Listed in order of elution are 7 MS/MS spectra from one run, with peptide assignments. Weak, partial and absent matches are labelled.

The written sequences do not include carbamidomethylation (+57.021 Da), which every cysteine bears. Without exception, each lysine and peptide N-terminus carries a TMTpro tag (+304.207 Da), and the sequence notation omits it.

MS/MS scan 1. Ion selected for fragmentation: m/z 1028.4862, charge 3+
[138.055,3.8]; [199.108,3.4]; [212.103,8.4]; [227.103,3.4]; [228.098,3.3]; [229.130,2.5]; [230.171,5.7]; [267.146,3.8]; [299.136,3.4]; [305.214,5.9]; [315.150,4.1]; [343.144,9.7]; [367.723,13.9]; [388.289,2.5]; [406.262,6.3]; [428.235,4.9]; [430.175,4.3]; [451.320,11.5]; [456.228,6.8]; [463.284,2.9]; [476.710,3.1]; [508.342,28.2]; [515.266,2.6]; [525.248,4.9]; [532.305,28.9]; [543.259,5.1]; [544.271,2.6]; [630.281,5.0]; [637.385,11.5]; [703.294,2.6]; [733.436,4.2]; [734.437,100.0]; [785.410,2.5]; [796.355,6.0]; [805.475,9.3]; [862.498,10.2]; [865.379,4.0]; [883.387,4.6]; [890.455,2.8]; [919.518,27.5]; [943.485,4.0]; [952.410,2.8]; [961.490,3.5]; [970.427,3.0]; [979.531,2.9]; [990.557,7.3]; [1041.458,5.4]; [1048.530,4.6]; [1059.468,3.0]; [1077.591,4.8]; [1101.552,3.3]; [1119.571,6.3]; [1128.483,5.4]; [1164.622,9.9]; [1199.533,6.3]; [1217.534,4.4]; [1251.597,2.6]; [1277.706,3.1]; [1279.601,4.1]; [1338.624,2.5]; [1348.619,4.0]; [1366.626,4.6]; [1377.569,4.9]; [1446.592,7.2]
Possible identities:
- TGS(ph)PSSSASACSPGGMLSSAGGAPEGK | near certain
Peak assignments:
[138.055,3.8] none; [199.108,3.4] PE-CO internal; [212.103,8.4] PGG internal; [227.103,3.4] PE internal; [228.098,3.3] none; [229.130,2.5] none; [230.171,5.7] none; [267.146,3.8] none; [299.136,3.4] SPGG internal; [305.214,5.9] tag ion; [315.150,4.1] none; [343.144,9.7] PGGM internal; [367.723,13.9] y4++; [388.289,2.5] none; [406.262,6.3] b1; [428.235,4.9] none; [430.175,4.3] none; [451.320,11.5] y1; [456.228,6.8] PGGML internal; [463.284,2.9] b2; [476.710,3.1] none; [508.342,28.2] y2; [515.266,2.6] none; [525.248,4.9] none; [532.305,28.9] b3-H3PO4; [543.259,5.1] PGGMLS internal; [544.271,2.6] none; [630.281,5.0] b3; [637.385,11.5] y3; [703.294,2.6] none; [733.436,4.2] none; [734.437,100.0] y4; [785.410,2.5] none; [796.355,6.0] b5-H2O; [805.475,9.3] y5; [862.498,10.2] y6; [865.379,4.0] none; [883.387,4.6] b6-H2O; [890.455,2.8] b7-H3PO4; [919.518,27.5] y7; [943.485,4.0] none; [952.410,2.8] none; [961.490,3.5] b8-H3PO4; [970.427,3.0] b7-H2O; [979.531,2.9] none; [990.557,7.3] y8; [1041.458,5.4] b8-H2O; [1048.530,4.6] b9-H3PO4; [1059.468,3.0] b8; [1077.591,4.8] y9; [1101.552,3.3] none; [1119.571,6.3] b10-H3PO4; [1128.483,5.4] b9-H2O; [1164.622,9.9] y10; [1199.533,6.3] b10-H2O; [1217.534,4.4] b10; [1251.597,2.6] none; [1277.706,3.1] y11; [1279.601,4.1] b11-H3PO4; [1338.624,2.5] none; [1348.619,4.0] none; [1366.626,4.6] b12-H3PO4; [1377.569,4.9] b11; [1446.592,7.2] b12-H2O

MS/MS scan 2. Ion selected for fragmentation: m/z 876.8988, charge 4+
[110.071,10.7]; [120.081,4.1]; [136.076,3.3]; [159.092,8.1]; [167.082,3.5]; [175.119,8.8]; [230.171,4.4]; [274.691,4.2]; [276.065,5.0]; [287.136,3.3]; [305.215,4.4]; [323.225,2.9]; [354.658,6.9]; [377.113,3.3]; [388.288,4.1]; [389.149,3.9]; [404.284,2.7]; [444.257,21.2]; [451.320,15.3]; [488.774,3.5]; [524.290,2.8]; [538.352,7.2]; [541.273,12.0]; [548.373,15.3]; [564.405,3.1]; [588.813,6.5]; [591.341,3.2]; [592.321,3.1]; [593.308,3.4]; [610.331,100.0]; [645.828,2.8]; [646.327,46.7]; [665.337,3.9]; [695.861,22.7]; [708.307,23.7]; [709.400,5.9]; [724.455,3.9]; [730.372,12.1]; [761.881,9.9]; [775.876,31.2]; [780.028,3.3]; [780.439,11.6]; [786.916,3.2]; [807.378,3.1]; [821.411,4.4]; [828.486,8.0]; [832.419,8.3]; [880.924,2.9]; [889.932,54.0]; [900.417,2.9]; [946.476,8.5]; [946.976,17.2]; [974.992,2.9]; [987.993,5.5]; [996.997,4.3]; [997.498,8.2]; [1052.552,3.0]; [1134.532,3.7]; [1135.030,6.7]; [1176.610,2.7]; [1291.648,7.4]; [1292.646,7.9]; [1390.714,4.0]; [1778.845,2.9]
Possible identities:
- GREETVAEDVCIDLTCDSGSQAVPS(ph)PATR | very likely
Peak assignments:
[110.071,10.7] none; [120.081,4.1] none; [136.076,3.3] none; [159.092,8.1] none; [167.082,3.5] none; [175.119,8.8] y1; [230.171,4.4] none; [274.691,4.2] none; [276.065,5.0] CD internal; [287.136,3.3] SQA internal; [305.215,4.4] tag ion; [323.225,2.9] none; [354.658,6.9] y6++; [377.113,3.3] TCD internal; [388.288,4.1] none; [389.149,3.9] CID internal; [404.284,2.7] none; [444.257,21.2] y4; [451.320,15.3] none; [488.774,3.5] b6++; [524.290,2.8] b7++; [538.352,7.2] none; [541.273,12.0] none; [548.373,15.3] none; [564.405,3.1] none; [588.813,6.5] b8++; [591.341,3.2] none; [592.321,3.1] none; [593.308,3.4] none; [610.331,100.0] y6-H3PO4; [645.828,2.8] none; [646.327,46.7] b9++; [665.337,3.9] none; [695.861,22.7] b10++; [708.307,23.7] y6; [709.400,5.9] y7-H3PO4; [724.455,3.9] none; [730.372,12.1] none; [761.881,9.9] none; [775.876,31.2] b11++; [780.028,3.3] none; [780.439,11.6] y8-H3PO4; [786.916,3.2] none; [807.378,3.1] y7; [821.411,4.4] none; [828.486,8.0] none; [832.419,8.3] b12++; [880.924,2.9] b13-H2O++; [889.932,54.0] b13++; [900.417,2.9] none; [946.476,8.5] b14++; [946.976,17.2] b14++ iso1; [974.992,2.9] none; [987.993,5.5] b15-H2O++; [996.997,4.3] b15++; [997.498,8.2] b15++ iso1; [1052.552,3.0] y11-H3PO4; [1134.532,3.7] b17++; [1135.030,6.7] b17++ iso1; [1176.610,2.7] b8; [1291.648,7.4] b9; [1292.646,7.9] b9 iso1; [1390.714,4.0] b10; [1778.845,2.9] b13

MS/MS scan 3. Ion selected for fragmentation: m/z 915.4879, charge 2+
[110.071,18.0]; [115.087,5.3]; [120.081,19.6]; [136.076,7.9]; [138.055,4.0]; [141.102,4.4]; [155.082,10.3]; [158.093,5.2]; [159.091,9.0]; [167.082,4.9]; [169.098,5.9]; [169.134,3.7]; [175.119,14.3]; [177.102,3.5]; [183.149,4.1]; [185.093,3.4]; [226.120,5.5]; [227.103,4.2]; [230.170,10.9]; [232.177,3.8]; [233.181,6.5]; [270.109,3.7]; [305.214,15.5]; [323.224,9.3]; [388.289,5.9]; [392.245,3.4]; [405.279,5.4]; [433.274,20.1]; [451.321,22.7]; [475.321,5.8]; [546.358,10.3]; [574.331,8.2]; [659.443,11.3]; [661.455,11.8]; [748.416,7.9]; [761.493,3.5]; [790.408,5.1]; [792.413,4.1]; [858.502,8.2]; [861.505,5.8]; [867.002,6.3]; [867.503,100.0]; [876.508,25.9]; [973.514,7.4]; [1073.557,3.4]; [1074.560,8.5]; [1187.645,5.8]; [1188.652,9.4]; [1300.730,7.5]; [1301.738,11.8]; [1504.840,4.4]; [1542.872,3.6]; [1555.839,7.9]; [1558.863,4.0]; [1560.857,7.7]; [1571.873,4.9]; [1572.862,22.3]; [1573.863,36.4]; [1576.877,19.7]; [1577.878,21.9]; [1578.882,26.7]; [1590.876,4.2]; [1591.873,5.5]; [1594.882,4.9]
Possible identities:
- QLLTLS(ph)SELSQAR | toss-up
- QLLT(ph)LSSELSQAR | toss-up
Peak assignments (first sequence):
[110.071,18.0] none; [115.087,5.3] none; [120.081,19.6] none; [136.076,7.9] none; [138.055,4.0] none; [141.102,4.4] none; [155.082,10.3] none; [158.093,5.2] y1-NH3; [159.091,9.0] none; [167.082,4.9] none; [169.098,5.9] none; [169.134,3.7] none; [175.119,14.3] y1; [177.102,3.5] none; [183.149,4.1] none; [185.093,3.4] none; [226.120,5.5] none; [227.103,4.2] none; [230.170,10.9] none; [232.177,3.8] none; [233.181,6.5] none; [270.109,3.7] none; [305.214,15.5] tag ion; [323.224,9.3] none; [388.289,5.9] none; [392.245,3.4] none; [405.279,5.4] a1; [433.274,20.1] b1; [451.321,22.7] none; [475.321,5.8] none; [546.358,10.3] b2; [574.331,8.2] y5; [659.443,11.3] b3; [661.455,11.8] none; [748.416,7.9] none; [761.493,3.5] none; [790.408,5.1] y7; [792.413,4.1] none; [858.502,8.2] none; [861.505,5.8] none; [867.002,6.3] none; [867.503,100.0] none; [876.508,25.9] none; [973.514,7.4] none; [1073.557,3.4] y10-H3PO4; [1074.560,8.5] none; [1187.645,5.8] none; [1188.652,9.4] none; [1300.730,7.5] none; [1301.738,11.8] none; [1504.840,4.4] none; [1542.872,3.6] none; [1555.839,7.9] none; [1558.863,4.0] none; [1560.857,7.7] none; [1571.873,4.9] none; [1572.862,22.3] none; [1573.863,36.4] none; [1576.877,19.7] none; [1577.878,21.9] none; [1578.882,26.7] none; [1590.876,4.2] none; [1591.873,5.5] none; [1594.882,4.9] none

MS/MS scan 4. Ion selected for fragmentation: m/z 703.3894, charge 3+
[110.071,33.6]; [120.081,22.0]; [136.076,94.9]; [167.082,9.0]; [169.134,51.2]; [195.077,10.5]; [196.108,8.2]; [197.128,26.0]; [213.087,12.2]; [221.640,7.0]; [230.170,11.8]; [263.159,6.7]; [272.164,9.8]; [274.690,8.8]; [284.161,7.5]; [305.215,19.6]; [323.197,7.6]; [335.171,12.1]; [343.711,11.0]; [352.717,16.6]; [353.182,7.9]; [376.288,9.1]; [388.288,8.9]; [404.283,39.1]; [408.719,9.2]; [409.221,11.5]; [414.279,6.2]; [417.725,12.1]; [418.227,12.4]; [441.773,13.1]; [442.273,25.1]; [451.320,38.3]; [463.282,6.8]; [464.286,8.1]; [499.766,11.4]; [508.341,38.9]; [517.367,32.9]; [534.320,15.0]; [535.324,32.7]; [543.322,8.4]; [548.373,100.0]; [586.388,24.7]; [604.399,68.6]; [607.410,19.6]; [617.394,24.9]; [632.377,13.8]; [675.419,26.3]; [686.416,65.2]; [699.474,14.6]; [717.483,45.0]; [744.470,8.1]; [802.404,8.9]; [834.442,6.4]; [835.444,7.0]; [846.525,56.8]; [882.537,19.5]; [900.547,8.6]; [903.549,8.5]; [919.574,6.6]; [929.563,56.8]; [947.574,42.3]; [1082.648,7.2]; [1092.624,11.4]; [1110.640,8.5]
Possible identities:
- VLSLETYPVSS(ph)PK | very likely
Peak assignments:
[110.071,33.6] none; [120.081,22.0] none; [136.076,94.9] imm(Y); [167.082,9.0] none; [169.134,51.2] PV-CO internal; [195.077,10.5] none; [196.108,8.2] none; [197.128,26.0] PV internal; [213.087,12.2] none; [221.640,7.0] none; [230.170,11.8] none; [263.159,6.7] none; [272.164,9.8] none; [274.690,8.8] y2++; [284.161,7.5] PVS internal; [305.215,19.6] tag ion; [323.197,7.6] none; [335.171,12.1] none; [343.711,11.0] none; [352.717,16.6] y4-H3PO4++; [353.182,7.9] none; [376.288,9.1] a1; [388.288,8.9] none; [404.283,39.1] b1; [408.719,9.2] none; [409.221,11.5] none; [414.279,6.2] none; [417.725,12.1] none; [418.227,12.4] none; [441.773,13.1] none; [442.273,25.1] none; [451.320,38.3] y1; [463.282,6.8] none; [464.286,8.1] none; [499.766,11.4] y6++; [508.341,38.9] none; [517.367,32.9] b2; [534.320,15.0] none; [535.324,32.7] none; [543.322,8.4] none; [548.373,100.0] y2; [586.388,24.7] b3-H2O; [604.399,68.6] b3; [607.410,19.6] none; [617.394,24.9] y3-H3PO4; [632.377,13.8] none; [675.419,26.3] none; [686.416,65.2] none; [699.474,14.6] b4-H2O; [717.483,45.0] b4; [744.470,8.1] none; [802.404,8.9] y4; [834.442,6.4] none; [835.444,7.0] none; [846.525,56.8] b5; [882.537,19.5] none; [900.547,8.6] y6-H3PO4; [903.549,8.5] none; [919.574,6.6] a6; [929.563,56.8] b6-H2O; [947.574,42.3] b6; [1082.648,7.2] a7; [1092.624,11.4] b7-H2O; [1110.640,8.5] b7

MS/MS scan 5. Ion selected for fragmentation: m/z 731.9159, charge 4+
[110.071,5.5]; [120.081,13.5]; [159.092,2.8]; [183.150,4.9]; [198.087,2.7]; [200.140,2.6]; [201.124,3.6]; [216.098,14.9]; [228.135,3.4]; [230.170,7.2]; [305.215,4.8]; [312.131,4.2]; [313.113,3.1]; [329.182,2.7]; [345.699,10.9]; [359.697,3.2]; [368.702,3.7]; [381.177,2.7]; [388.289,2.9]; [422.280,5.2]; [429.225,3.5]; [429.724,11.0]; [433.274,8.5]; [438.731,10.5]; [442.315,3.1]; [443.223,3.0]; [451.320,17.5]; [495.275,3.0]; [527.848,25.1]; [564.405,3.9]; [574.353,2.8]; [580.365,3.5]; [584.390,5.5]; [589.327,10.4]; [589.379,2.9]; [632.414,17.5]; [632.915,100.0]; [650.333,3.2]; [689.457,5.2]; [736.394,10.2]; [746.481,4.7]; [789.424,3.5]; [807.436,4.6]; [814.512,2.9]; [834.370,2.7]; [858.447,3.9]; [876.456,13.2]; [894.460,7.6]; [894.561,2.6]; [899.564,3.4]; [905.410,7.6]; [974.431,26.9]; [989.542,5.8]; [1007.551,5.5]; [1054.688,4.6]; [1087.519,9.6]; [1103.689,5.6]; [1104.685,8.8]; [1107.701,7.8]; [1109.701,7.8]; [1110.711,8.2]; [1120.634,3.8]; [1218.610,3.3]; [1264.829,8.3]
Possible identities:
- QS(ph)SFASLLNTNIPIGNKK | toss-up
- QSS(ph)FASLLNTNIPIGNKK | toss-up
Peak assignments (first sequence):
[110.071,5.5] none; [120.081,13.5] imm(F); [159.092,2.8] none; [183.150,4.9] none; [198.087,2.7] NT-H2O internal; [200.140,2.6] LN-CO internal; [201.124,3.6] SL internal; [216.098,14.9] NT internal; [228.135,3.4] LN internal; [230.170,7.2] none; [305.215,4.8] tag ion; [312.131,4.2] none; [313.113,3.1] none; [329.182,2.7] LNT internal; [345.699,10.9] none; [359.697,3.2] none; [368.702,3.7] none; [381.177,2.7] none; [388.289,2.9] none; [422.280,5.2] y6+++; [429.225,3.5] none; [429.724,11.0] none; [433.274,8.5] b1; [438.731,10.5] none; [442.315,3.1] y2++; [443.223,3.0] LNTN internal; [451.320,17.5] y1; [495.275,3.0] none; [527.848,25.1] y4++; [564.405,3.9] none; [574.353,2.8] none; [580.365,3.5] none; [584.390,5.5] y5++; [589.327,10.4] b3-H3PO4; [589.379,2.9] none; [632.414,17.5] none; [632.915,100.0] y6++; [650.333,3.2] none; [689.457,5.2] y7++; [736.394,10.2] b4-H3PO4; [746.481,4.7] y8++; [789.424,3.5] none; [807.436,4.6] b5-H3PO4; [814.512,2.9] PIGNK internal; [834.370,2.7] b4; [858.447,3.9] none; [876.456,13.2] none; [894.460,7.6] b6-H3PO4; [894.561,2.6] none; [899.564,3.4] none; [905.410,7.6] b5; [974.431,26.9] b6-H2O; [989.542,5.8] none; [1007.551,5.5] b7-H3PO4; [1054.688,4.6] y4; [1087.519,9.6] b7-H2O; [1103.689,5.6] none; [1104.685,8.8] none; [1107.701,7.8] none; [1109.701,7.8] none; [1110.711,8.2] none; [1120.634,3.8] b8-H3PO4; [1218.610,3.3] b8; [1264.829,8.3] y6

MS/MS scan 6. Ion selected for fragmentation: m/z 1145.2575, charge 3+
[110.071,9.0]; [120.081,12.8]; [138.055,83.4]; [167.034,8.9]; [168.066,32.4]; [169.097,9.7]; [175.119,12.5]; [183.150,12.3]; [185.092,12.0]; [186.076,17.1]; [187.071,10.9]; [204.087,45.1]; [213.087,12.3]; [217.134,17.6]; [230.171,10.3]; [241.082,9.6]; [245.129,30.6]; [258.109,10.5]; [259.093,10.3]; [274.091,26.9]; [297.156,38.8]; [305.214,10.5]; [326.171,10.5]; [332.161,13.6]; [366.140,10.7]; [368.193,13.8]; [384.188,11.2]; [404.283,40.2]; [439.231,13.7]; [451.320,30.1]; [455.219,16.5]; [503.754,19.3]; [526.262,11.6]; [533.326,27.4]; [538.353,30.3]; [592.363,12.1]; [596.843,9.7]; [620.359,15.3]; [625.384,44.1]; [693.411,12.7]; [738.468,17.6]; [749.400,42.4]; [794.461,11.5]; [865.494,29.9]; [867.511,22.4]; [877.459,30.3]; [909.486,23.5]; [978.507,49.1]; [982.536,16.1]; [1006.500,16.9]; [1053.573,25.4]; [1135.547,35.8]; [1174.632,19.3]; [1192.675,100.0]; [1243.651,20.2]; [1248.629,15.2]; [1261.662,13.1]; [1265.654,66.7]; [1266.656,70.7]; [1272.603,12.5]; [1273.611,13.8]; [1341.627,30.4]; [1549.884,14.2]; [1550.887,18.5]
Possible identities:
- VSTTTDS(ph)PVSPAQAASPFIPLDELSSK | near certain
Peak assignments:
[110.071,9.0] none; [120.081,12.8] imm(F); [138.055,83.4] none; [167.034,8.9] none; [168.066,32.4] none; [169.097,9.7] none; [175.119,12.5] none; [183.150,12.3] none; [185.092,12.0] none; [186.076,17.1] none; [187.071,10.9] none; [204.087,45.1] none; [213.087,12.3] none; [217.134,17.6] none; [230.171,10.3] none; [241.082,9.6] none; [245.129,30.6] none; [258.109,10.5] none; [259.093,10.3] none; [274.091,26.9] none; [297.156,38.8] PAQ internal; [305.214,10.5] tag ion; [326.171,10.5] PLD internal; [332.161,13.6] SPF internal; [366.140,10.7] none; [368.193,13.8] PAQA internal; [384.188,11.2] SPAQ internal; [404.283,40.2] b1; [439.231,13.7] PAQAA internal; [451.320,30.1] y1; [455.219,16.5] none; [503.754,19.3] none; [526.262,11.6] PAQAAS internal; [533.326,27.4] none; [538.353,30.3] y2; [592.363,12.1] b3; [596.843,9.7] y8++; [620.359,15.3] none; [625.384,44.1] y3; [693.411,12.7] b4; [738.468,17.6] y4; [749.400,42.4] none; [794.461,11.5] b5; [865.494,29.9] none; [867.511,22.4] y5; [877.459,30.3] none; [909.486,23.5] b6; [978.507,49.1] b7-H3PO4; [982.536,16.1] y6; [1006.500,16.9] none; [1053.573,25.4] none; [1135.547,35.8] none; [1174.632,19.3] b9-H3PO4; [1192.675,100.0] y8; [1243.651,20.2] none; [1248.629,15.2] none; [1261.662,13.1] b10-H3PO4; [1265.654,66.7] none; [1266.656,70.7] none; [1272.603,12.5] b9; [1273.611,13.8] b9 iso1; [1341.627,30.4] b10-H2O; [1549.884,14.2] y11; [1550.887,18.5] y11 iso1

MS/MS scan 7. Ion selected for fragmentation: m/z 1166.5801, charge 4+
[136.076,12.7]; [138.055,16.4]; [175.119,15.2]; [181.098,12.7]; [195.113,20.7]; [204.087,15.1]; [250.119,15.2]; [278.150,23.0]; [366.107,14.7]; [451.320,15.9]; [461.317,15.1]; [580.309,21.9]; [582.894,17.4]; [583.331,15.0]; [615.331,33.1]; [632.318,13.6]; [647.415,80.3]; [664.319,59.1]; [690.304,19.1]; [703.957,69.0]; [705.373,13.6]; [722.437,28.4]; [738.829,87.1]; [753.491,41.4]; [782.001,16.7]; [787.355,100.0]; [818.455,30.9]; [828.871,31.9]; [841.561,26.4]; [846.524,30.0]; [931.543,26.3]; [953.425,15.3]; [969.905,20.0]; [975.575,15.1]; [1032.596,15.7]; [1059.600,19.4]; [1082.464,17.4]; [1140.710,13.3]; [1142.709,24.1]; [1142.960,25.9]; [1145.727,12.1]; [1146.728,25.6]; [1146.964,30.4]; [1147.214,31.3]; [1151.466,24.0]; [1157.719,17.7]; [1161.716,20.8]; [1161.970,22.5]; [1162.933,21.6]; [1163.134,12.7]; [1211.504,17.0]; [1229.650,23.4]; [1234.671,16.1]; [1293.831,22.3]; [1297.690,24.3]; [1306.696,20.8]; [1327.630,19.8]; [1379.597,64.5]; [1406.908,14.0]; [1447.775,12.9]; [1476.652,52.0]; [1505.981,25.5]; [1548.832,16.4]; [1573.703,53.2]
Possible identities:
- RPAVLPLLELVGESGNNTSTDGSLPST(ph)PPPAEEEEDELYR | likely
- RPAVLPLLELVGESGNNTSTDGSLPS(ph)TPPPAEEEEDELYR | long shot
Peak assignments (first sequence):
[136.076,12.7] imm(Y); [138.055,16.4] none; [175.119,15.2] y1; [181.098,12.7] none; [195.113,20.7] PP internal; [204.087,15.1] none; [250.119,15.2] none; [278.150,23.0] none; [366.107,14.7] PST(ph) internal; [451.320,15.9] none; [461.317,15.1] b1; [580.309,21.9] y4; [582.894,17.4] b8++; [583.331,15.0] none; [615.331,33.1] none; [632.318,13.6] none; [647.415,80.3] b9++; [664.319,59.1] none; [690.304,19.1] y11++; [703.957,69.0] b10++; [705.373,13.6] none; [722.437,28.4] none; [738.829,87.1] y12++; [753.491,41.4] b11++; [782.001,16.7] b12++; [787.355,100.0] y13++; [818.455,30.9] none; [828.871,31.9] y14-H3PO4++; [841.561,26.4] b5; [846.524,30.0] b13++; [931.543,26.3] none; [953.425,15.3] y7; [969.905,20.0] y16++; [975.575,15.1] b16++; [1032.596,15.7] b17++; [1059.600,19.4] none; [1082.464,17.4] y8; [1140.710,13.3] none; [1142.709,24.1] none; [1142.960,25.9] none; [1145.727,12.1] none; [1146.728,25.6] none; [1146.964,30.4] none; [1147.214,31.3] none; [1151.466,24.0] none; [1157.719,17.7] none; [1161.716,20.8] none; [1161.970,22.5] none; [1162.933,21.6] none; [1163.134,12.7] none; [1211.504,17.0] y9; [1229.650,23.4] none; [1234.671,16.1] b21++; [1293.831,22.3] b9; [1297.690,24.3] b23-H2O++; [1306.696,20.8] b23++; [1327.630,19.8] none; [1379.597,64.5] y11; [1406.908,14.0] b10; [1447.775,12.9] none; [1476.652,52.0] y12; [1505.981,25.5] b11; [1548.832,16.4] none; [1573.703,53.2] y13

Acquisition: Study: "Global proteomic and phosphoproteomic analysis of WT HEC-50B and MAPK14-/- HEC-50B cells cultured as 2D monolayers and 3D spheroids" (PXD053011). Organism(s): Homo sapiens. Experimental condition: strain: HEC-50B; material: cells; time: 12 days culture; extract: phosphopeptides (Fe-NTA enrichment); mixed conditions: wild type and MAPK14 knockout, 2D monolayer and 3D spheroid; fraction: 3. Proteolytic enzyme: trypsin. Run on Orbitrap Exploris 480, fragmented with HCD.